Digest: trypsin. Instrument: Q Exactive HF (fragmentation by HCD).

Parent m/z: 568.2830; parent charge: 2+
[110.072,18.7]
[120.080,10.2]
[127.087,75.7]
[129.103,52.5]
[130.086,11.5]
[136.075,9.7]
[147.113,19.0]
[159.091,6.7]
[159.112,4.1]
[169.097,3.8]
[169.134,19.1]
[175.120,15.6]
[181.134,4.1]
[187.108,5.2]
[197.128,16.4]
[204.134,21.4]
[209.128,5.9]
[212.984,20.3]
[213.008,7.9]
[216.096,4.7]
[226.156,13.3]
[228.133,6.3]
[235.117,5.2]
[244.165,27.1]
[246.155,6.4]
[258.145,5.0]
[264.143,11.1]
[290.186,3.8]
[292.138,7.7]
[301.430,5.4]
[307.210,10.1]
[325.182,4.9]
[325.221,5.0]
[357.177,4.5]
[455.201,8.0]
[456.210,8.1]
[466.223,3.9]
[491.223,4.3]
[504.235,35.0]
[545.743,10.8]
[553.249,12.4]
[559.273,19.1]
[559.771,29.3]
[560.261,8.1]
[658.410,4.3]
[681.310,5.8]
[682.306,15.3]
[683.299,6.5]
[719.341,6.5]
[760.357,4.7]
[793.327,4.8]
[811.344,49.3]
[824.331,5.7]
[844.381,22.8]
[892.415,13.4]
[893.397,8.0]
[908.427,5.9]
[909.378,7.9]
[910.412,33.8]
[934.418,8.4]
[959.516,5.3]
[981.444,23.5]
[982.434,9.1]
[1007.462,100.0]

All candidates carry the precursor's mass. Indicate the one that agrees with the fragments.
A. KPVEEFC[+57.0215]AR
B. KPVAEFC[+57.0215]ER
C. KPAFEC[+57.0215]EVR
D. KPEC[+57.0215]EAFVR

A. For the b and y ions, the match counts are 10 for A, 7 for B, 5 for C and 5 for D.

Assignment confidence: confident, 99%
Peak assignments:
120.080 imm. F
169.134 int(PV-CO)
175.120 y1
197.128 int(PV)
209.128 b2-NH3
226.156 b2
246.155 y2
307.210 b3-H2O
325.221 b3
357.177 b6-NH3^2
504.235 y8^2
553.249 y4
559.273 parent-H2O^2
559.771 parent-NH3^2
682.306 y5
793.327 y6-H2O
811.344 y6
892.415 y7-H2O
893.397 y7-NH3
910.412 y7
1007.462 y8